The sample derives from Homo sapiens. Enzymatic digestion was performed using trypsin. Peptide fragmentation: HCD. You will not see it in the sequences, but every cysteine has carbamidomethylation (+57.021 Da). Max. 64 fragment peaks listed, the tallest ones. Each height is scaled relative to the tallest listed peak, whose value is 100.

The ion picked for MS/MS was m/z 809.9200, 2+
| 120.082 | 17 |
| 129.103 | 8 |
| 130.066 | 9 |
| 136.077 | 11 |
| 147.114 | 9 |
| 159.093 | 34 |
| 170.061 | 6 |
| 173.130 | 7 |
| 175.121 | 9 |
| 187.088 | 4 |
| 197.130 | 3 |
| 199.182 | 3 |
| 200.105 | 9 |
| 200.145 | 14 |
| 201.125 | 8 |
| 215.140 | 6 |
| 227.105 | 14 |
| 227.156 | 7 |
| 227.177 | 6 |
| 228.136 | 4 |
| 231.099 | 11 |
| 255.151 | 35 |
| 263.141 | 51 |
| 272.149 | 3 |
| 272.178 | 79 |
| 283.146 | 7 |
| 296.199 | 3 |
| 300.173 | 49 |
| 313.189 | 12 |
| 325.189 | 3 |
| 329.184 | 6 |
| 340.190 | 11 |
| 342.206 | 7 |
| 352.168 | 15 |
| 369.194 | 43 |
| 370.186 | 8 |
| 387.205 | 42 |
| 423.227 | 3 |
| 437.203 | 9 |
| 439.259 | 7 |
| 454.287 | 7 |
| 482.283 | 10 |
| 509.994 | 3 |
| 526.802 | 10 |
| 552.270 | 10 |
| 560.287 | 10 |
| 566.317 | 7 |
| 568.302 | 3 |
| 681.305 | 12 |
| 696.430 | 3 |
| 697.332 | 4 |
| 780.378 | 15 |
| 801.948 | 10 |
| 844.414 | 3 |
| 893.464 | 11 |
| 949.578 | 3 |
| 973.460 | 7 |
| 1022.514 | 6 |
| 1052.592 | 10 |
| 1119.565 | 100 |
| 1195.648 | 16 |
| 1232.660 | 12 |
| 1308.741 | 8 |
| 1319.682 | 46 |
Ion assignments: y1 (147.11) | y3 (423.23) | y4 (552.27) | y6 (780.38) | y7 (893.46) | y8 (1022.51) | y9 (1119.57) | y9++ (560.29) | y10 (1232.66) | y11 (1319.68) | b2 (300.17) | b3 (387.21) | y1-H2O (129.10) | b3-H2O (369.19) | b4-H2O (482.28) | a2 (272.18) | int(LS-CO) (173.13) | int(LS) (201.13) | int(PE) (227.11) | int(LPE) (340.19) | int(EIV) (342.21) | int(PEIV) (439.26) | int(PEIVE) (568.30) | immonium F (120.08) | immonium W (159.09)
Peptide call: WLSLPEIVEEFEK (90%)
Modifications: none
Molecular formula: C77H115N15O23
Cleavages seen: 9 of 12
Source protein: Uncharacterized aarF domain-containing protein kinase 2 (ADCK2, Q7Z695)
Organism: Homo sapiens
Precursor neutral mass: 1617.825 Da
Order not fixed by the main ion series: W1-L2, V8-E9, F11-E12